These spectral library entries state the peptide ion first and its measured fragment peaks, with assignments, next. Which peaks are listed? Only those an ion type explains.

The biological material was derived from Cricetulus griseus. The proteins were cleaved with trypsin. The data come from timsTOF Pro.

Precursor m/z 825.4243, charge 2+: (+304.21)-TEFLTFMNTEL
120.08 999 imm. F
188.10 72 internal-NT-CO
198.09 160 internal-NT-H2O
213.09 86 internal-TE-H2O
215.14 172 internal-LT
216.10 66 internal-NT
231.10 105 internal-TE
243.13 100 y2-H2O
246.09 45 internal-MN
305.21 80 tag ion
393.16 187 internal-FMN
406.26 36 b1
459.20 34 y4-NH3
535.30 164 b2
654.38 57 a3
682.37 434 b3
767.46 76 a4
795.45 550 b4
868.51 42 a5
878.49 734 b5-H2O
896.50 800 b5
1025.56 365 b6-H2O
1043.57 435 b6
1174.61 206 b7
1288.65 66 b8
1371.70 149 b9-H2O
1389.70 123 b9
Assignment confidence: firm